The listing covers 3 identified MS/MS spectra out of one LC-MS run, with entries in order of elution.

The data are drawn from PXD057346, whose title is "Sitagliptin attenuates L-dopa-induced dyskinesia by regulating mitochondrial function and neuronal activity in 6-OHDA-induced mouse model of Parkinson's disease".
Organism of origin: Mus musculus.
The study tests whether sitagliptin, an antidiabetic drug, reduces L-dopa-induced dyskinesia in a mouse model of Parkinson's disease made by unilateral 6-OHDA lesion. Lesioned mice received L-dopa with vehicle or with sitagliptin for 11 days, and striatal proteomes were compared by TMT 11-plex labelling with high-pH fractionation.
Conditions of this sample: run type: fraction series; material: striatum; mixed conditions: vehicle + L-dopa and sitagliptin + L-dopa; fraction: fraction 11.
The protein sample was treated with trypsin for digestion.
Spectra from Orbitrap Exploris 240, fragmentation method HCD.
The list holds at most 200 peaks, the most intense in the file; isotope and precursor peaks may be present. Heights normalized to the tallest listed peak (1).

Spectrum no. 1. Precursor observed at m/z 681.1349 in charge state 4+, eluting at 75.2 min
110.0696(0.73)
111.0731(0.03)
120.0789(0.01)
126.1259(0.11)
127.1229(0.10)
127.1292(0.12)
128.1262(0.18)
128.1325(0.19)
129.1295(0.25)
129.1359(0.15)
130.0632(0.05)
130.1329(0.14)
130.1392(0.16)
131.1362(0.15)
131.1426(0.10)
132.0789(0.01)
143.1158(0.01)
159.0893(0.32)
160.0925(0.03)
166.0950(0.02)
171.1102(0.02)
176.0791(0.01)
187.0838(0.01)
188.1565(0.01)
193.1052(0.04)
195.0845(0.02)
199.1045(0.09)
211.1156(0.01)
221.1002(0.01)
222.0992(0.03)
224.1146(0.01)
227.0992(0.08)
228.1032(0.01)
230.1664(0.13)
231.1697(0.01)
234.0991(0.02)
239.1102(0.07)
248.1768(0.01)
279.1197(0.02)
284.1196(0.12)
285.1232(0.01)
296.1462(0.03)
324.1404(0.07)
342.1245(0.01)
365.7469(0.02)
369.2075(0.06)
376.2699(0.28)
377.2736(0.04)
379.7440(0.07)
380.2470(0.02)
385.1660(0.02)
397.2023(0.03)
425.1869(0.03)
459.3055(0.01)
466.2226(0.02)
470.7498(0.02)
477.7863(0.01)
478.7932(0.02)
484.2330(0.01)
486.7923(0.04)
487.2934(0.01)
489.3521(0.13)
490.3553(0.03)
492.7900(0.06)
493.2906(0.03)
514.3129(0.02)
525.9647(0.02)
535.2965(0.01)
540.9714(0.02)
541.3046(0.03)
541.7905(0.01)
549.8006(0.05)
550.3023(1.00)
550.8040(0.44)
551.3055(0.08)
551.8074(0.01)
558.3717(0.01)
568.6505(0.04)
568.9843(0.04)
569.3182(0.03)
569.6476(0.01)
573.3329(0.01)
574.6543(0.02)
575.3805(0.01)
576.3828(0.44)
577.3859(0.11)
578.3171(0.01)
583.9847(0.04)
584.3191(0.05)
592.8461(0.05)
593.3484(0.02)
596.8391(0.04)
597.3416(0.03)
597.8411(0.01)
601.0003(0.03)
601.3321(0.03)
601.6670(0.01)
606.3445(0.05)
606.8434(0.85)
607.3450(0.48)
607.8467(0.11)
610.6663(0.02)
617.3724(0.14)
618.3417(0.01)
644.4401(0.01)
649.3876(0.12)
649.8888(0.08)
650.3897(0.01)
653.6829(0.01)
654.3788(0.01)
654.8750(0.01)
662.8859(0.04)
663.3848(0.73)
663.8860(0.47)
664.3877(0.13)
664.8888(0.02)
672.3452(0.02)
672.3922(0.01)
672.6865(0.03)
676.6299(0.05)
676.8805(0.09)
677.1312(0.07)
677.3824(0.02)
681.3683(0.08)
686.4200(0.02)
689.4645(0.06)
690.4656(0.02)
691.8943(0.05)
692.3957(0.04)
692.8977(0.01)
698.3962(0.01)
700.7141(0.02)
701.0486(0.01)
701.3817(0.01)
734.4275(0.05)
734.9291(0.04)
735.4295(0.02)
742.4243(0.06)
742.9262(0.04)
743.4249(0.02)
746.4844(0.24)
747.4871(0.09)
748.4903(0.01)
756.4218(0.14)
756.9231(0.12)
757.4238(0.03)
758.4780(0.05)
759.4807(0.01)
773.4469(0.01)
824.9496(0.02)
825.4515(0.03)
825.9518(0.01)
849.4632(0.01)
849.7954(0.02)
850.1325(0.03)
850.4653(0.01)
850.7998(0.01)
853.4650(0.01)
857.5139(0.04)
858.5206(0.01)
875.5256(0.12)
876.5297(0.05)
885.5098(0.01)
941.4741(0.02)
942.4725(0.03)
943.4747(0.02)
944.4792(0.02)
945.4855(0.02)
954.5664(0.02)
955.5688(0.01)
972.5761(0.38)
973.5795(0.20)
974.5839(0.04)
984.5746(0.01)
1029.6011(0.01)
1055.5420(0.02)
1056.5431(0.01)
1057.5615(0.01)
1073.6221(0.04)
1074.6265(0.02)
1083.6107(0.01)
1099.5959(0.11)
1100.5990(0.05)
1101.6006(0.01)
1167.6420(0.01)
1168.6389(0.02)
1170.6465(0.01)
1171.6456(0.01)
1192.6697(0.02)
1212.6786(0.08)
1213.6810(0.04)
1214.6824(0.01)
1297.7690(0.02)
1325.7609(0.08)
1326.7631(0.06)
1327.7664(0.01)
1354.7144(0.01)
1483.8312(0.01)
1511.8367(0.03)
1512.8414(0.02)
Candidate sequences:
* [+229.1629]-GK[+229.1629]NPEDLIWHTPEGISIK[+229.1629]: high, 99%
Elemental formula: C116[13C]12H204N27[15N]3O34; Monoisotopic mass: 2720.5470 Da; Backbone bonds with an ion: 15 of 17
Fragment annotation:
  550.3023 b6 2+
  606.8434 b7 2+
  110.0696 imm. H
  663.3848 b8 2+
  607.3450 b7 2+ M+1
  663.8860 b8 2+ M+1
  550.8040 b6 2+ M+1
  576.3828 y3
  972.5761 y7
  159.0893 imm. W
  376.2699 y1
  129.1295 reporter ion
  746.4844 y5
  973.5795 y7 M+1
  128.1325 reporter ion
  128.1262 reporter ion
  130.1392 reporter ion
  129.1359 reporter ion
  131.1362 reporter ion
  130.1329 reporter ion
  756.4218 b9 2+
  230.1664 tag ion
  489.3521 y2
  664.3877 b8 2+ M+2
  875.5256 y6
  756.9231 b9 2+ M+1
  127.1292 reporter ion
  284.1196 internal PEG
  1099.5959 b6
  607.8467 b7 2+ M+2
  126.1259 reporter ion
  577.3859 y3 M+1
  127.1229 reporter ion
  131.1426 reporter ion
  199.1045 internal TP
  676.8805 parent-NH3 4+
  747.4871 y5 M+1
  1325.7609 b8
  227.0992 internal PE
  551.3055 b6 2+ M+2
  1212.6786 b7
  239.1102 internal HT
  379.7440 b3 2+
  324.1404 internal WH
  677.1312 parent-NH3 4+ M+1
  689.4645 y4
  1326.7631 b8 M+1
  492.7900 b5 2+
  758.4780 b3
  1100.5990 b6 M+1
  584.3191 b11 3+ M+1
  676.6299 parent-H2O 4+
  876.5297 y6 M+1
  596.8391 y9-H2O 2+
  1213.6810 b7 M+1
  583.9847 b11 3+
  1073.6221 y8
  486.7923 y7 2+
  377.2736 y1 M+1
  974.5839 y7 M+2
  857.5139 y6-H2O
  757.4238 b9 2+ M+2
  111.0731 imm. H M+1
  490.3553 y2 M+1
  597.3416 y9-H2O 2+ M+1
  296.1462 internal WH-CO
  160.0925 imm. W M+1
  1511.8367 b9
  397.2023 internal PEGI
  493.2906 b5 2+ M+1
  425.1869 internal WHT
  825.4515 b10 2+ M+1
  171.1102 internal GI
  824.9496 b10 2+
  1074.6265 y8 M+1
  690.4656 y4 M+1
  954.5664 y7-H2O
  677.3824 parent-NH3 4+ M+2
  1192.6697 y9-H2O
  1297.7690 a8
  385.1660 internal TPEG
  664.8888 b8 2+ M+3
  1512.8414 b9 M+1
  380.2470 b3 2+ M+1
  285.1232 internal PEG M+1
  858.5206 y6-H2O M+1
  698.3962 internal K[+229.1629]NPE
  558.3717 y3-H2O
  143.1158 internal GI-CO
  211.1156 internal HT-CO
  1327.7664 b8 M+2
  551.8074 b6 2+ M+3
  228.1032 internal PE M+1
  1101.6006 b6 M+2
  654.3788 b8-H2O 2+
  654.8750 b8-H2O 2+ M+1
  984.5746 b5
  484.2330 internal PEGIS
  342.1245 internal PED
  487.2934 y7 2+ M+1
  231.1697 tag ion M+1
  759.4807 b3 M+1
  221.1002 internal HT-H2O
  1214.6824 b7 M+2
  541.7905 b6-NH3 2+
  644.4401 b2
  748.4903 y5 M+2
  597.8411 y9-H2O 2+ M+2
  825.9518 b10 2+ M+2
  477.7863 y7-H2O 2+
  955.5688 y7-H2O M+1

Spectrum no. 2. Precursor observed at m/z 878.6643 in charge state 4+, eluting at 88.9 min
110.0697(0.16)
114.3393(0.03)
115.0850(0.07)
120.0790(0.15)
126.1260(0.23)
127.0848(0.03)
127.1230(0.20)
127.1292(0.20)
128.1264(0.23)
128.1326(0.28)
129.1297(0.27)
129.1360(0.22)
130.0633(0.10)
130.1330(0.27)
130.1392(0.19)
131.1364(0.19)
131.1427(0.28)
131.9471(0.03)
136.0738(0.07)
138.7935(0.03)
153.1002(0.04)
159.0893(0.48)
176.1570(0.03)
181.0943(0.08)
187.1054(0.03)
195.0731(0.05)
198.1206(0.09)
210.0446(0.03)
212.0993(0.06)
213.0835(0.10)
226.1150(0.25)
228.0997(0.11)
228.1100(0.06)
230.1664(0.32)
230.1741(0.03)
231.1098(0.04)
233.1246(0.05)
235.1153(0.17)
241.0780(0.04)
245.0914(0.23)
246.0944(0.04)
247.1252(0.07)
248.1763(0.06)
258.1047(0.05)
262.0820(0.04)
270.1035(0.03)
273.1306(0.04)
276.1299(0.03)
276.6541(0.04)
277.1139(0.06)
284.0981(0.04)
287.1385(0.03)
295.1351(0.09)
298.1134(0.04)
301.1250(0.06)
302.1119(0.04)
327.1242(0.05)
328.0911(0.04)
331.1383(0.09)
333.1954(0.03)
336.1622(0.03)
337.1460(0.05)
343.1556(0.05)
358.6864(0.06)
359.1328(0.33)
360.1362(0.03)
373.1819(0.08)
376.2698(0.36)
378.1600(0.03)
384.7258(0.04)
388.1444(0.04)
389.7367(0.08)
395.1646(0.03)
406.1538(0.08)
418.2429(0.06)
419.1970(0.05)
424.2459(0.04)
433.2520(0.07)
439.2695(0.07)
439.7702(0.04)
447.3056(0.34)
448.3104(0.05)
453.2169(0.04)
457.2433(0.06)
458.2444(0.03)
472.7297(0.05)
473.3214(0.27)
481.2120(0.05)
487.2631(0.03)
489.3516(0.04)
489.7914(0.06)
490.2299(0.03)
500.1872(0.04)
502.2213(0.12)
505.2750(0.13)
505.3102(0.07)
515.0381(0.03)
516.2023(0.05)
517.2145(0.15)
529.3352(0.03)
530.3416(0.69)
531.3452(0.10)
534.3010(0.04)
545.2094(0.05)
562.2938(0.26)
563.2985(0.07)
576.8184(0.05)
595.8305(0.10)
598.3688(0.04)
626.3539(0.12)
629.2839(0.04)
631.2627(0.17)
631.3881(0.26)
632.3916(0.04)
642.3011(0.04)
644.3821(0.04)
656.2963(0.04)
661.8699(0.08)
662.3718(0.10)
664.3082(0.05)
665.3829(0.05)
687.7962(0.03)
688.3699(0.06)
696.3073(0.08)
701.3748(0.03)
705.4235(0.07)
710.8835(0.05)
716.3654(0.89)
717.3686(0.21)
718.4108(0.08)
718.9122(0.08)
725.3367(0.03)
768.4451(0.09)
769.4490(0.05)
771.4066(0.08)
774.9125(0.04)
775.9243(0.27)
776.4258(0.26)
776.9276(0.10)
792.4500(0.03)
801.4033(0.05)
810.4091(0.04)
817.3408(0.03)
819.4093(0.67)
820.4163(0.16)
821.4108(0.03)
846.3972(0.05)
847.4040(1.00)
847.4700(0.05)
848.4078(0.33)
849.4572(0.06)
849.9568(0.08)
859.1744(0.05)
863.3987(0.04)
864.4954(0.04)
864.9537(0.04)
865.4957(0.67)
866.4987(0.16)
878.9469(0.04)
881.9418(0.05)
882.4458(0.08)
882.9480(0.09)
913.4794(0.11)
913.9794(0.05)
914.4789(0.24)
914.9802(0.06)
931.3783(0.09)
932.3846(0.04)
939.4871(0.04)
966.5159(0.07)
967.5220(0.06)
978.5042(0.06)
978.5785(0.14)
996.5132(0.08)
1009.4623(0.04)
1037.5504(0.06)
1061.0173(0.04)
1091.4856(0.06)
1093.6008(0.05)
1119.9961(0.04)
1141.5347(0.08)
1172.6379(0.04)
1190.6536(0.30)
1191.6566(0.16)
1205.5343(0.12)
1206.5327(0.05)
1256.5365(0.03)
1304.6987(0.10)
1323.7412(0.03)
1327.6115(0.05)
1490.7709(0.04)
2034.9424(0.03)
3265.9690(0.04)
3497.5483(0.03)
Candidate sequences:
* [+229.1629]-STSGPGMPM[+15.9949]NWPQFEEWNPDLPHTT[-18.0106]AK[+229.1629]: fairly high, 90%
Elemental formula: C152[13C]8H233N37[15N]2O46S2; Monoisotopic mass: 3510.6742 Da; Backbone bonds with an ion: 20 of 26
Fragment annotation:
  847.4040 b7
  716.3654 b6
  530.3416 y3
  819.4093 a7
  865.4957 y6
  159.0893 imm. W
  376.2698 y1
  447.3056 y2
  848.4078 b7 M+1
  359.1328 internal PM[+15.9949]N
  230.1664 tag ion
  1190.6536 y9
  128.1326 reporter ion
  131.1427 reporter ion
  129.1297 reporter ion
  130.1330 reporter ion
  631.3881 y4
  562.2938 b4
  226.1150 internal PQ
  128.1264 reporter ion
  126.1260 reporter ion
  245.0914 internal PM[+15.9949]
  129.1360 reporter ion
  717.3686 b6 M+1
  127.1292 reporter ion
  127.1230 reporter ion
  130.1392 reporter ion
  131.1364 reporter ion
  631.2627 internal PQFEE
  235.1153 internal PH
  866.4987 y6 M+1
  1191.6566 y9 M+1
  110.0697 imm. H
  820.4163 a7 M+1
  120.0790 imm. F
  978.5785 y7
  505.2750 b3
  1205.5343 b10
  502.2213 internal PQFE
  595.8305 y9 2+
  1304.6987 y10
  531.3452 y3 M+1
  213.0835 internal PD
  768.4451 y5
  198.1206 internal PQ-CO
  1141.5347 b10-CH4SO
  406.1538 internal FEE
  373.1819 internal PQF
  563.2985 b4 M+1
  433.2520 y6 2+
  688.3699 a6
  301.1250 internal NW
  212.0993 internal NP
  418.2429 b2
  1091.4856 b9
  277.1139 internal FE
  489.7914 y7 2+
  343.1556 internal TSGP
  801.4033 y12-H2O 2+
  448.3104 y2 M+1
  545.2094 internal PM[+15.9949]NW
  1093.6008 y8
  769.4490 y5 M+1
  1206.5327 b10 M+1
  419.1970 internal PHTT[-18.0106]
  1327.6115 b11-CH4SO
  327.1242 internal NPD
  1490.7709 y11
  424.2459 y6-H2O 2+
  632.3916 y4 M+1
  262.0820 internal M[+15.9949]N
  1172.6379 y9-H2O
  534.3010 a4
  246.0944 internal PM[+15.9949] M+1
  384.7258 y5 2+
  273.1306 internal NW-CO
  810.4091 y12 2+
  388.1444 internal FEE-H2O
  1061.0173 y16 2+
  817.3408 internal PQFEEW
  490.2299 internal PHTT[-18.0106]A
  487.2631 b3-H2O
  336.1622 internal PHT
  276.1299 internal QF
  360.1362 internal PM[+15.9949]N M+1

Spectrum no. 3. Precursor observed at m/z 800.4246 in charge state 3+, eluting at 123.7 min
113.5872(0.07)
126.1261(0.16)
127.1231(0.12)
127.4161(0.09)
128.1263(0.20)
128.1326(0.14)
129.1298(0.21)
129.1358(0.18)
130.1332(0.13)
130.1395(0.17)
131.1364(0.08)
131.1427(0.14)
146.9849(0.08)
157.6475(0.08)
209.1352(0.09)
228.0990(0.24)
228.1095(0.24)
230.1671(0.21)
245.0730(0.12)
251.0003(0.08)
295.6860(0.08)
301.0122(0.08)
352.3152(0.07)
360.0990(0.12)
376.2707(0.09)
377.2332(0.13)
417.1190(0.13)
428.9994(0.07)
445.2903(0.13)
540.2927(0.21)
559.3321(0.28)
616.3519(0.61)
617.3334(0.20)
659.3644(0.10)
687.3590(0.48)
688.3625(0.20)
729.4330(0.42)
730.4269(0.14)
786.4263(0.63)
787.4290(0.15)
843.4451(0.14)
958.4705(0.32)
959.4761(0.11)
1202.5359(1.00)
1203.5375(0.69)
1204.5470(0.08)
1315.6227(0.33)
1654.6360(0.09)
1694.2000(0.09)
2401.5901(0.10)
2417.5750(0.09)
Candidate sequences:
* [+229.1629]-FYFVGDEDLLEIIGNS[-18.0106]K[+229.1629]: fairly high, 90%
Elemental formula: C107[13C]8H173N21[15N]2O32; Monoisotopic mass: 2398.2826 Da; Backbone bonds with an ion: 13 of 16
Fragment annotation:
  1202.5359 b8
  1203.5375 b8 M+1
  786.4263 b4
  616.3519 y4
  687.3590 b3
  729.4330 y5
  1315.6227 b9
  958.4705 b6
  559.3321 y3
  230.1671 tag ion
  540.2927 b2
  129.1298 reporter ion
  128.1263 reporter ion
  688.3625 b3 M+1
  129.1358 reporter ion
  130.1395 reporter ion
  126.1261 reporter ion
  787.4290 b4 M+1
  131.1427 reporter ion
  128.1326 reporter ion
  843.4451 b5
  417.1190 internal GDED
  445.2903 y2
  130.1332 reporter ion
  377.2332 b1
  360.0990 internal DED
  245.0730 internal DE
  127.1231 reporter ion
  959.4761 b6 M+1
  659.3644 a3
  376.2707 y1
  1204.5470 b8 M+2
  131.1364 reporter ion